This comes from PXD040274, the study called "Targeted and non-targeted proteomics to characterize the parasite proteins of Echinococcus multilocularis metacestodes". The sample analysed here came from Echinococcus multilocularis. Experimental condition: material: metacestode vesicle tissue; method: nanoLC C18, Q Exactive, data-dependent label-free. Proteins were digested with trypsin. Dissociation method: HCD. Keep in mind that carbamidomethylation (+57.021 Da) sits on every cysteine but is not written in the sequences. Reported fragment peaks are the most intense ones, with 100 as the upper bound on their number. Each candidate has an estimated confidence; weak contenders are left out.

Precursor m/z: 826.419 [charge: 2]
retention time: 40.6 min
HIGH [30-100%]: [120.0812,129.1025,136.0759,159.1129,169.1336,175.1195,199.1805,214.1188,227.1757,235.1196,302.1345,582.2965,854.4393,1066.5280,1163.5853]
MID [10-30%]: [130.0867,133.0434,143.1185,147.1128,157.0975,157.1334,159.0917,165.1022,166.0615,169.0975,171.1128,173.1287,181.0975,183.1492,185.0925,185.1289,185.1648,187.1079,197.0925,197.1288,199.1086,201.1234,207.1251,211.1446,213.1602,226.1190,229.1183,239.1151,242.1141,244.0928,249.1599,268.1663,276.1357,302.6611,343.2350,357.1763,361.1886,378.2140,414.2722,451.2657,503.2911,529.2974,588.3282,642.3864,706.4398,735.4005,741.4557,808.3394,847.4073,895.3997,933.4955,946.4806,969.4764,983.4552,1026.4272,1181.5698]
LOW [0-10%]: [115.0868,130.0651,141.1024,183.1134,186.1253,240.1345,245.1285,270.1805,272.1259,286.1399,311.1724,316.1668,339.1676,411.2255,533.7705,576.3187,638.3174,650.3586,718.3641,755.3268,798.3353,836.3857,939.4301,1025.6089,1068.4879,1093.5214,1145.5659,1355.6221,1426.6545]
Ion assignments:
- y1, 175.1195
- y5, 503.2911
- y6, 650.3586
- y8, 854.4393
- y9, 969.4764
- y10, 1066.5280
- y10(2+), 533.7705
- y11, 1163.5853
- y11(2+), 582.2965
- b2, 214.1188
- b3, 361.1886
- y2-17, 245.1285
- y11-18, 1145.5659
- b2-17, 197.0925
- a2, 186.1253
- imm(F), 120.0812
Putative IDs:
  VNFQPPDGFFLAGSR, very high
Mods: none
Elemental formula: C77H110N20O21
Calculated monoisotopic mass: 1650.8154 Da
Protein: Lupus la ribonucleoprotein (EmuJ_000837200, A0A068Y8A2)
Neutral mass: 1650.823 Da